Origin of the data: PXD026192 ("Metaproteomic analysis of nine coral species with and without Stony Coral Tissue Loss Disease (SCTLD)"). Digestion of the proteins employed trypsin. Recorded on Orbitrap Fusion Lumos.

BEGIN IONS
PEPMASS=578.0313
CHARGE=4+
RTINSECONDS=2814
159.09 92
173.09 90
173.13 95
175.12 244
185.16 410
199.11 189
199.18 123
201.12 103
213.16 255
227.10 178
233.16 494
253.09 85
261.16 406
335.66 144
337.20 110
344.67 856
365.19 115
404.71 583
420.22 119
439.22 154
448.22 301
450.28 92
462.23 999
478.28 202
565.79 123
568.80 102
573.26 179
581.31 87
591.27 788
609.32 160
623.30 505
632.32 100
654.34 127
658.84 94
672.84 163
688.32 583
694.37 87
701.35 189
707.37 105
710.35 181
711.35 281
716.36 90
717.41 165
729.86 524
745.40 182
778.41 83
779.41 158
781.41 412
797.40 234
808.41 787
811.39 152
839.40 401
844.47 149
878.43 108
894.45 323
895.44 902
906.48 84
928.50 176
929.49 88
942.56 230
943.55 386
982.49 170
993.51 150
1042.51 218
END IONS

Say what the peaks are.
175.12 -> y1 +R; 462.23 -> y4 +GTE; 591.27 -> y5 +E; 688.32 -> y6 +P; 344.67 -> y6²⁺; 365.19 -> b4; 478.28 -> b5 +L; 609.32 -> b6 +M; 894.45 -> b9 +GLD; 993.51 -> b10 +V; 565.79 -> b11²⁺ +H; 623.30 -> b12²⁺ +D; 672.84 -> b13²⁺ +V; 701.35 -> b14²⁺ +G; 729.86 -> b15²⁺ +G; 811.39 -> b16²⁺ +Y; 573.26 -> y5-H2O; 335.66 -> y6-H2O²⁺; 337.20 -> a4; 450.28 -> a5

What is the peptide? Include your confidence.
GLGHLMGLDVHDVGGYPEGTER
Estimated probability: 0.99
Alternative assignments: -

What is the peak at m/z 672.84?
The ion at m/z 672.84 is b13²⁺, corresponding to the first 13 residues (GLGHLMGLDVHDV), charge 2+.